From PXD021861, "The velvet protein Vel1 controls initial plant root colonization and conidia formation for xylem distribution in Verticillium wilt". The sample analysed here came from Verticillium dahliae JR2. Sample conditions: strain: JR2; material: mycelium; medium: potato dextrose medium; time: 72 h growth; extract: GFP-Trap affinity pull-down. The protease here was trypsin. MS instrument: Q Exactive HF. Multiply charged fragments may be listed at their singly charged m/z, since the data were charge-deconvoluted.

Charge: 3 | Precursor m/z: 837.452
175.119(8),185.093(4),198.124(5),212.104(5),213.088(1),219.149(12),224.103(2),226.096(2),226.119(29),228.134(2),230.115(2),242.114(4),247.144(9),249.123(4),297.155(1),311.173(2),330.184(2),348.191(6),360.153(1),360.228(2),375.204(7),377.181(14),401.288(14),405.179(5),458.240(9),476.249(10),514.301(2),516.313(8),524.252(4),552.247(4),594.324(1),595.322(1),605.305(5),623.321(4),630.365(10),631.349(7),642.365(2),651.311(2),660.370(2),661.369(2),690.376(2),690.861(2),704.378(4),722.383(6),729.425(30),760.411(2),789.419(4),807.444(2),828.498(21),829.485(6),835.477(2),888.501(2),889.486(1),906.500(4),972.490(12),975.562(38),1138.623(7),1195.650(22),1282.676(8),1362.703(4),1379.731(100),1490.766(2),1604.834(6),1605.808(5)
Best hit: FVQTFVLAPQPSGYFVVNDILR
ID confidence: very high, 99%
PTMs: none | Molecular formula: C120H180N28O31 | Share of listed intensity explained: 88% | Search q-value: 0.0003 | Precursor neutral mass: 2509.334 Da
Peak labels: 175.12 (y(1)) | 185.09 (PS internal) | 198.12 (PQ-CO internal) | 212.10 (QT-H2O internal) | 219.15 (a(2)) | 224.10 (PSG-H2O internal) | 226.12 (PQ internal) | 228.13 (VQ internal) | 230.12 (QT internal) | 242.11 (PSG internal) | 247.14 (b(2)) | 249.12 (TF internal) | 297.16 (APQ internal) | 330.18 (TFV-H2O internal) | 348.19 (TFV internal) | 360.23 (FVL internal) | 375.20 (b(3)) | 377.18 (QTF internal) | 401.29 (y(3)) | 405.18 (PSGY internal) | 458.24 (b(4)-H2O) | 476.25 (b(4)) | 516.31 (y(4)) | 552.25 (PSGYF internal) | 595.32 (a(5)) | 605.31 (b(5)-H2O) | 623.32 (b(5)) | 630.37 (y(5)) | 651.31 (PSGYFV internal) | 690.38 (y(12)²⁺) | 704.38 (b(6)-H2O) | 722.38 (b(6)) | 729.43 (y(6)) | 828.50 (y(7)) | 835.48 (b(7)) | 888.50 (b(8)-H2O) | 889.49 (b(8)-NH3) | 906.50 (b(8)) | 975.56 (y(8)) | 1138.62 (y(9)) | 1195.65 (y(10)) | 1282.68 (y(11)) | 1362.70 (y(12)-NH3) | 1379.73 (y(12)) | 1490.77 (y(13)-NH3) | 1604.83 (y(14))